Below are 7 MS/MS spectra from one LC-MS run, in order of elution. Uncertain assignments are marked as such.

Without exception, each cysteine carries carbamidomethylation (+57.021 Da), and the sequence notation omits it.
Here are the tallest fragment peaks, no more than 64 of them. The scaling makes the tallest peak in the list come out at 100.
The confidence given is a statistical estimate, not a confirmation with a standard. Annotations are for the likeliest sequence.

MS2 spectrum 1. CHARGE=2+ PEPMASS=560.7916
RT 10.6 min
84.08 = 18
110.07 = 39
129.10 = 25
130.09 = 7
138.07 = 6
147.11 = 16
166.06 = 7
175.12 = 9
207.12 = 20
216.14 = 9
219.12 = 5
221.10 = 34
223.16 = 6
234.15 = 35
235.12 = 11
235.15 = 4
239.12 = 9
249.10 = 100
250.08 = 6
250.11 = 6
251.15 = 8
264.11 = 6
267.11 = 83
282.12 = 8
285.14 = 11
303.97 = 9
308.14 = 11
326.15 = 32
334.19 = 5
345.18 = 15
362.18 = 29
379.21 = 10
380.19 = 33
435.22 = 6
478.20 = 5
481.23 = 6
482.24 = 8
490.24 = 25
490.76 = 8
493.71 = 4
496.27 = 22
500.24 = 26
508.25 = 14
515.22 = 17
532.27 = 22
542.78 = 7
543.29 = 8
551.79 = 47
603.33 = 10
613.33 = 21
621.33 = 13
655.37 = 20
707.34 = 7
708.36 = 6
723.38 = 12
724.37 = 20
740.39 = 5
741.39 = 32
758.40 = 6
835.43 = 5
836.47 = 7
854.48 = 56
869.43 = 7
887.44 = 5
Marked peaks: [(249.10, "b2-H2O+"), (267.11, "b2+"), (854.48, "y7+"), (551.79, "p-H2O++"), (110.07, "imm(H)"), (234.15, "y2+"), (380.19, "b3+"), (741.39, "y6+"), (362.18, "b3-H2O+"), (500.24, "y4+"), (129.10, "y1-H2O+"), (490.24, "b4-H2O+"), (496.27, "y8++"), (613.33, "y5+"), (724.37, "y6-NH3+"), (84.08, "imm(K-NH3)"), (147.11, "y1+"), (345.18, "y3-H2O+"), (508.25, "b4+"), (621.33, "b5+"), (723.38, "y6-H2O+"), (379.21, "int HIQ"), (603.33, "b5-H2O+"), (216.14, "y2-H2O+"), (239.12, "a2+"), (251.15, "int HI"), (482.24, "y4-H2O+"), (130.09, "y1-NH3+"), (869.43, "b7-H2O+"), (836.47, "y7-H2O+"), (758.40, "b6+"), (223.16, "int HI-CO"), (435.22, "b7-H2O++"), (740.39, "b6-H2O+"), (887.44, "b7+")]
Candidate peptides:
1) EHIQLHESK | confident, 99%
Mods: none | Mass error: +1.2 ppm | Explained intensity: 72% | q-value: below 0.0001 | Taxon: Mus musculus

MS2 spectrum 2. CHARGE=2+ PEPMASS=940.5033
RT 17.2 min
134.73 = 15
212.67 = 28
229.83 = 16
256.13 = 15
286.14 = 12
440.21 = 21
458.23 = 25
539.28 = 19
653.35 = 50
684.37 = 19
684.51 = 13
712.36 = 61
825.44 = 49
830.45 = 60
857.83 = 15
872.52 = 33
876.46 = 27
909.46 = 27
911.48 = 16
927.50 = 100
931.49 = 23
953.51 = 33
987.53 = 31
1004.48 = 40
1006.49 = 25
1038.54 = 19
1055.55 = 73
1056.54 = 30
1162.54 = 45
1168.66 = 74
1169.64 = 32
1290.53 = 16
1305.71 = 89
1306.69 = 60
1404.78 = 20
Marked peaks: [(927.50, "y8+"), (1305.71, "y11+"), (1168.66, "y10+"), (1055.55, "y9+"), (712.36, "b7+"), (830.45, "y7+"), (653.35, "y11++"), (825.44, "b8+"), (953.51, "b9+"), (458.23, "b5-H2O+"), (931.49, "p-H2O++"), (1404.78, "y12+"), (1038.54, "y9-NH3+"), (684.37, "a7+"), (286.14, "b3-H2O+")]
Candidate peptides:
1) TTTTAVHIQPAQEQARK | probable, 90%
Mods: none | Mass error: +0.5 ppm | Explained intensity: 57% | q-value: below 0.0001 | Taxon: Mus musculus

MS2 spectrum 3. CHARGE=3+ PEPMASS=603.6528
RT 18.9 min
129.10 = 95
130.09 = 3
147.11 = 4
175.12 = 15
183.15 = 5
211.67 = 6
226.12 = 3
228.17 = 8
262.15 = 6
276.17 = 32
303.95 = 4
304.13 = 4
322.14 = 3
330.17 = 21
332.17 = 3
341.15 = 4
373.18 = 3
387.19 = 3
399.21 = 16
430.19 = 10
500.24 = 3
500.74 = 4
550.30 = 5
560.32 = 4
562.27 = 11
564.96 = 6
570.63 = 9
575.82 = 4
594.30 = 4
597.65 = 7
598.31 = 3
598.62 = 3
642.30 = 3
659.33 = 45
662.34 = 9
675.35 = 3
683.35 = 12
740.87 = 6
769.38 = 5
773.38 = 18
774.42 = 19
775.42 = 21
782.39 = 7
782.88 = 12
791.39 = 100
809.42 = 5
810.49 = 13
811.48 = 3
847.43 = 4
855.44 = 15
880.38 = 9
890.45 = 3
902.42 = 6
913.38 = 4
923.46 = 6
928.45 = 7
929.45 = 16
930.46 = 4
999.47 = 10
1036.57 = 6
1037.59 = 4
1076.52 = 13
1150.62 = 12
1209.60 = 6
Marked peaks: [(791.39, "y13++"), (659.33, "y5+"), (330.17, "y5++"), (773.38, "y6+"), (399.21, "y3+"), (175.12, "y1+"), (855.44, "y14++"), (810.49, "b7+"), (782.88, "y13-NH3++"), (683.35, "y11++"), (1150.62, "b10+"), (562.27, "y4+"), (999.47, "y8+"), (570.63, "y14+++"), (228.17, "b2+"), (782.39, "y13-H2O++"), (597.65, "p-H2O+++"), (902.42, "y7+"), (1209.60, "y10+"), (740.87, "y12++"), (262.15, "y2+"), (1036.57, "b9+"), (341.15, "int PEN"), (575.82, "b10++"), (373.18, "int TDR"), (500.24, "y8++"), (387.19, "y6++"), (642.30, "y5-NH3+")]
Candidate peptides:
1) VKTDRPLPENPYHSR | confident, 99%
Mods: none | Mass error: +2.0 ppm | Explained intensity: 53% | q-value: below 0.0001 | Taxon: Mus musculus

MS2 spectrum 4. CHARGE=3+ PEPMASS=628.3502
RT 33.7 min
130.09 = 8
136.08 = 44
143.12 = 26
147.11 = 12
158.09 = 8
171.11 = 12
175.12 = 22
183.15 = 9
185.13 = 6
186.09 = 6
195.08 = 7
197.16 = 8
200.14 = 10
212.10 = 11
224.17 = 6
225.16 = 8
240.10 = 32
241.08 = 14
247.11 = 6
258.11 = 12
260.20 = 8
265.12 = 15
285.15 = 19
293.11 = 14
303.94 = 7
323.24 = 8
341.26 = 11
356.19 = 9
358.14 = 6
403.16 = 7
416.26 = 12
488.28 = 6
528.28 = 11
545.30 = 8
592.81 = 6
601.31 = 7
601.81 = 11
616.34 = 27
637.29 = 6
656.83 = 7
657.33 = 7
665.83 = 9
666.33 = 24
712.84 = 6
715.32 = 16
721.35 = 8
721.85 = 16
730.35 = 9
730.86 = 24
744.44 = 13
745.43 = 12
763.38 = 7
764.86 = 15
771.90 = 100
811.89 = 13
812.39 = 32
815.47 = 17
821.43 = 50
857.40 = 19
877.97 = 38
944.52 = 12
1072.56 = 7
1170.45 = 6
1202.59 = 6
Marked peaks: [(771.90, "y13++"), (821.43, "y14++"), (877.97, "y15++"), (175.12, "y1+"), (341.26, "b3+"), (601.81, "y10++"), (225.16, "b2-NH3+"), (323.24, "b3-H2O+"), (158.09, "y1-NH3+"), (763.38, "y13-NH3++"), (488.28, "y4+"), (224.17, "b2-H2O+")]
Candidate peptides:
1) KLVPSRDQTLQEELAR | probable, 90%
Mods: none | Mass error: +0.8 ppm | Explained intensity: 29% | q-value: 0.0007 | Taxon: Mus musculus
Apparently also in the isolation window: EQYEEEQEAKAELQR (3+, m/z 627.29): b2+ 258.11, y3+ 416.26, y4+ 545.30, y5+ 616.34, y6+ 744.44, y7+ 815.47, y8+ 944.52

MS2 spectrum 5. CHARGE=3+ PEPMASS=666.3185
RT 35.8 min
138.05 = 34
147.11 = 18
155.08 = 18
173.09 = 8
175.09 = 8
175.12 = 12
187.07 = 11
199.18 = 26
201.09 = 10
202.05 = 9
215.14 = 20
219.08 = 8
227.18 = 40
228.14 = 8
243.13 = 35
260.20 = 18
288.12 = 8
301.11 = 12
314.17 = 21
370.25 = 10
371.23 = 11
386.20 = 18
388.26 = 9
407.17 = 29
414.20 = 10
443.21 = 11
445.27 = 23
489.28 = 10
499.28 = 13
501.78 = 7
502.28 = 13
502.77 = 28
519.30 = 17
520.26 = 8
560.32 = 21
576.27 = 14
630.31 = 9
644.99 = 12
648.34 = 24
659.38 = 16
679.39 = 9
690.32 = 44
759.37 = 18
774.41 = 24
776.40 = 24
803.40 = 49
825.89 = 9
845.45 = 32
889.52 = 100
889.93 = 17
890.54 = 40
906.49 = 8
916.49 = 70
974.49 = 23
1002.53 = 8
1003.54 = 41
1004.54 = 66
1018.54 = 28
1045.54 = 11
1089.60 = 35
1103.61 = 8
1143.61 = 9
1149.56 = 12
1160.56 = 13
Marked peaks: [(1018.54, "y8+"), (648.34, "y5+"), (776.40, "y6+"), (759.37, "y6-NH3+"), (155.08, "b2-CH4SO+"), (147.11, "y1+"), (260.20, "y2+"), (519.30, "y4+"), (889.93, "y14++"), (644.99, "p-CH4SO+++"), (1149.56, "y9+"), (371.23, "y3-NH3+"), (370.25, "y3-H2O+"), (388.26, "y3+"), (825.89, "y13++"), (219.08, "b2+")]
Candidate peptides:
1) AM(ox)KDEEKMELQEMQLK | confident, 99%
Mods: oxidation on M2 | Mass error: +1.1 ppm | Explained intensity: 19% | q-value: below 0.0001 | Taxon: Mus musculus
Apparently also in the isolation window: ATDAEADVASLNR (2+, m/z 666.82): b2+ 173.09, y1+ 175.12, b3+ 288.12, y4+ 489.28, y5+ 560.32, y6+ 659.38, y7+ 774.41, y8+ 845.45, y9+ 974.49, y11+ 1160.56

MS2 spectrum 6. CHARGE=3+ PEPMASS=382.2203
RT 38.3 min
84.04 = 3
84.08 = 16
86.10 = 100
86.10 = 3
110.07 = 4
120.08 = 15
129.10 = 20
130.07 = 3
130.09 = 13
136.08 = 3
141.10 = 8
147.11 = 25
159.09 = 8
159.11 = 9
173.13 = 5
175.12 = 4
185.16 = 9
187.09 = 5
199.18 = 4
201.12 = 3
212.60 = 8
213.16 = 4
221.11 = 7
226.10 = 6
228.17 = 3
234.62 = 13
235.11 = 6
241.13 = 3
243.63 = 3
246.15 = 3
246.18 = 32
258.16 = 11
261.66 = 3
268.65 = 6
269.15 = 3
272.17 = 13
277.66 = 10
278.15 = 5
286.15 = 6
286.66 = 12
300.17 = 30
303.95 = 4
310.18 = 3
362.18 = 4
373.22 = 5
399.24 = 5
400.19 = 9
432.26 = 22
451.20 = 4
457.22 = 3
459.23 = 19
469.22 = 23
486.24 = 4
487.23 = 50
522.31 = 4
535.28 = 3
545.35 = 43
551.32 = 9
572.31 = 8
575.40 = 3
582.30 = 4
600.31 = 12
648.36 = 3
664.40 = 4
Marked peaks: [(86.10, "imm(L/I)"), (487.23, "b4+"), (545.35, "y4+"), (246.18, "y2+"), (300.17, "int LW"), (147.11, "y1+"), (469.22, "b4-H2O+"), (432.26, "y3+"), (129.10, "y1-H2O+"), (459.23, "a4+"), (84.08, "imm(K-NH3)"), (130.09, "y1-NH3+"), (272.17, "int LW-CO"), (600.31, "b5+"), (400.19, "b3+"), (159.09, "imm(W)"), (572.31, "a5+"), (235.11, "b4-H2O++"), (286.15, "b2+"), (173.13, "int SL-CO"), (399.24, "int LWV"), (582.30, "b5-H2O+"), (84.04, "imm(E-H2O)"), (228.17, "y2-H2O+"), (201.12, "int SL")]
Candidate peptides:
1) ERNSLLWVK | possible, 50%
2) ERNSILWVK | possible, 50%
Mass alone cannot separate the I and L versions.

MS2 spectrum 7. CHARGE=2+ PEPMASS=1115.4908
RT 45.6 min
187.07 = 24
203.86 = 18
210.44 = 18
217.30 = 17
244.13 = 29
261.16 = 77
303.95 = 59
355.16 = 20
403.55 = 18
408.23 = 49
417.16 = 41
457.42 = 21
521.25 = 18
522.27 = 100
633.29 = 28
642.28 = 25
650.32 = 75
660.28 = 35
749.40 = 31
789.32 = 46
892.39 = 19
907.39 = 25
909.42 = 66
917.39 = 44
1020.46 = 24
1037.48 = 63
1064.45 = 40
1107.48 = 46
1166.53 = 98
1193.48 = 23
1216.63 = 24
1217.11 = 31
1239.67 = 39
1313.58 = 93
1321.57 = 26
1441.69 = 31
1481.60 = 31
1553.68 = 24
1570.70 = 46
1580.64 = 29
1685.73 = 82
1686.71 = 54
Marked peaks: [(522.27, "y4+"), (1166.53, "y9+"), (1313.58, "y10+"), (1685.73, "y13+"), (261.16, "y2+"), (650.32, "y5+"), (909.42, "y7+"), (1037.48, "y8+"), (408.23, "y3+"), (789.32, "b7+"), (1570.70, "y12+"), (917.39, "b8+"), (417.16, "b4+"), (1064.45, "b9+"), (660.28, "b6+"), (1481.60, "b12+"), (749.40, "y6+"), (1580.64, "b13+"), (244.13, "y2-NH3+"), (1321.57, "b11+"), (642.28, "b6-H2O+"), (187.07, "b2+"), (1553.68, "y12-NH3+"), (1020.46, "y8-NH3+"), (1193.48, "b10+"), (892.39, "y7-NH3+")]
Candidate peptides:
1) ADETKDEQFEQCVQNFNK | confident, 99%
Mods: only the fixed ones | Mass error: +1.2 ppm | Explained intensity: 73% | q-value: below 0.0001 | Taxon: Mus musculus

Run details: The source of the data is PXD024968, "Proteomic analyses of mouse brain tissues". The sample under study is from Mus musculus. The digestion used trypsin. Precursors were fragmented using HCD; instrument: Q Exactive HF.